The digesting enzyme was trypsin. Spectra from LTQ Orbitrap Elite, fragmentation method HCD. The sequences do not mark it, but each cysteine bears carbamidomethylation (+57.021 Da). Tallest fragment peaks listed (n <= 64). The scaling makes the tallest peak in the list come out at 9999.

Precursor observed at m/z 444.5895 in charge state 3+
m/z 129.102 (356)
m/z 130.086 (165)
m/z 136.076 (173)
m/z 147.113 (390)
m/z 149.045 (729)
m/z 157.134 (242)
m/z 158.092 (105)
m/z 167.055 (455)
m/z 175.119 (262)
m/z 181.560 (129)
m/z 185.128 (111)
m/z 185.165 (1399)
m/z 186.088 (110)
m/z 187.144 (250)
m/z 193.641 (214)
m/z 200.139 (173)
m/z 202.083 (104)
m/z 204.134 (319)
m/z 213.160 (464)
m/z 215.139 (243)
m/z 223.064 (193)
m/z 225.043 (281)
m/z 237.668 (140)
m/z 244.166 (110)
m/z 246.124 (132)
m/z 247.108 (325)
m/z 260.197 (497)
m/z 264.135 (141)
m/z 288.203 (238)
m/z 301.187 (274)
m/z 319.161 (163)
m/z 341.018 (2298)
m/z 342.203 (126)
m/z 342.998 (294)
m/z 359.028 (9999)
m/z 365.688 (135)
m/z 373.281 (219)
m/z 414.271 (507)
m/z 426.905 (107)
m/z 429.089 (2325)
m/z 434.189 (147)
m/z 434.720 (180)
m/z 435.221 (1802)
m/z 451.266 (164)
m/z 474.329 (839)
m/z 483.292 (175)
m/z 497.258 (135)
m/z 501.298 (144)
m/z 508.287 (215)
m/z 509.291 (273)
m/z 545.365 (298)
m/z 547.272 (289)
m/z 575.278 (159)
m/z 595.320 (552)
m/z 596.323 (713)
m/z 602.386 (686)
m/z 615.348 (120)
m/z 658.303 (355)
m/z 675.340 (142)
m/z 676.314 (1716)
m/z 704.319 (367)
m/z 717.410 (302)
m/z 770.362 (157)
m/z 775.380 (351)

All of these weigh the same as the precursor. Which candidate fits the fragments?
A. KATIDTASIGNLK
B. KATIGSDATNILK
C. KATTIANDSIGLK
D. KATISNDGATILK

Option D. Totals of matched b and y ions: 5 for A, 8 for B, 4 for C and 15 for D.

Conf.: very strong
Marked peaks: 147.113 [y1] | 260.197 [y2] | 373.281 [y3] | 187.144 [y3^2] | 474.329 [y4] | 237.668 [y4^2] | 545.365 [y5] | 602.386 [y6] | 717.410 [y7] | 200.139 [b2] | 301.187 [b3] | 414.271 [b4] | 501.298 [b5] | 615.348 [b6] | 365.688 [b7^2] | 129.102 [y1-H2O] | 130.086 [y1-NH3] | 483.292 [b5-H2O] | 770.362 [b8-NH3]